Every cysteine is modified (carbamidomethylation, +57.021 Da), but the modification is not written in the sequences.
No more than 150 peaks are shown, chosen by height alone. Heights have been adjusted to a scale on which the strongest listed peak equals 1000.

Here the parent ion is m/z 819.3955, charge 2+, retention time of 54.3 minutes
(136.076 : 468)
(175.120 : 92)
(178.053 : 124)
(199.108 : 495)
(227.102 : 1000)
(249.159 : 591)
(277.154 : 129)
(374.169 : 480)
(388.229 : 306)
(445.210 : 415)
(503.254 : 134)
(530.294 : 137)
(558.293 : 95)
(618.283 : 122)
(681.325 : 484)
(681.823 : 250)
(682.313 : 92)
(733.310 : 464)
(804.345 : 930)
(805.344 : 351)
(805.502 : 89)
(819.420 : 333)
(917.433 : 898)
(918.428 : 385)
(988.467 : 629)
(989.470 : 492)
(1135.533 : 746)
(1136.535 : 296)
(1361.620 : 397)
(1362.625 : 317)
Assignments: y1 +R at 175.120, y4 +AAA at 388.229, y6 +DD at 618.283, y7 +D at 733.310, y8 +A at 804.345, y9 +L at 917.433, y10 +A at 988.467, y13 +PEF at 1361.620, y13++ at 681.325, b2 +YL at 277.154, b4 +PE at 503.254, b10 at 1135.533, a2 at 249.159, PE-CO internal at 199.108, PE internal at 227.102, PEF internal at 374.169, PEFA internal at 445.210, PEFAL internal at 558.293, Y immonium at 136.076, y13++ isotope at 681.823, y8 isotope at 805.344, y10 isotope at 989.470, b10 isotope at 1136.535, y13 isotope at 1362.625
Interpretation: YLPEFALADDDAAAR (99%)
Modifications: none
Formula: C73H108N18O25
Calculated mass: 1636.7733 Da
Mass error: +1.9 ppm
Intensity explained: 90%
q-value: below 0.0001
Protein match: Beta-lactamase class C (RAM_17600, A0A9R0NWL6)
Species: Amycolatopsis mediterranei
Observed mass: 1636.776 Da
Order not shown by the fragments: Y1-L2, P3-E4

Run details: The sample was obtained from Amycolatopsis mediterranei S699. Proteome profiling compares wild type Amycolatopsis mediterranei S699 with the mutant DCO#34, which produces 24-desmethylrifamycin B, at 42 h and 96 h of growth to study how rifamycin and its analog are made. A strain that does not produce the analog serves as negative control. Recorded for this sample: material: cells. Enzymatic digestion was performed using trypsin. The mass spectrometer was Q Exactive.